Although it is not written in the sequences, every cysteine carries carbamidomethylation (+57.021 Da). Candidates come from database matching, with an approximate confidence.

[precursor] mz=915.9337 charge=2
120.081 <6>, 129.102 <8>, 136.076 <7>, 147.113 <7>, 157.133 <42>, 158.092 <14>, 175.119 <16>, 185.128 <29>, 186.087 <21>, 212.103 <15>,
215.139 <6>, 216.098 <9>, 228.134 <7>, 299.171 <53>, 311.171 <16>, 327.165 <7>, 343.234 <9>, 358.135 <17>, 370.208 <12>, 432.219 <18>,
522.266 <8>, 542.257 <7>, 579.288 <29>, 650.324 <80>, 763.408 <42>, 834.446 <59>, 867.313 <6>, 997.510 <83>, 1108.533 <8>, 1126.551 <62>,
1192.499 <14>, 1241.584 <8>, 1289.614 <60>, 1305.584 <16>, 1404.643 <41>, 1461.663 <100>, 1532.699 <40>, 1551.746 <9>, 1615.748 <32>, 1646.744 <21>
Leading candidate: SQPNVLEIM(ox)EFCGYK [toss-up]
Measured neutral mass: 1829.853 Da
Fragment annotation: y1 at 147.11; y9 at 1192.50; y10 at 1305.58; y11 at 1404.64; y13 at 1615.75; b2 at 216.10; y1-H2O at 129.10; y10-CH4SO at 1241.58; y13-CH4SO at 1551.75; imm. F at 120.08; imm. Y at 136.08

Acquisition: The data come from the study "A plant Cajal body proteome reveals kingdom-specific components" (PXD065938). Sample source (organism): Nicotiana benthamiana. Proteins were digested with trypsin. Peaks come from MaxQuant's processed lists, in which most multiply charged fragments are given as 1+.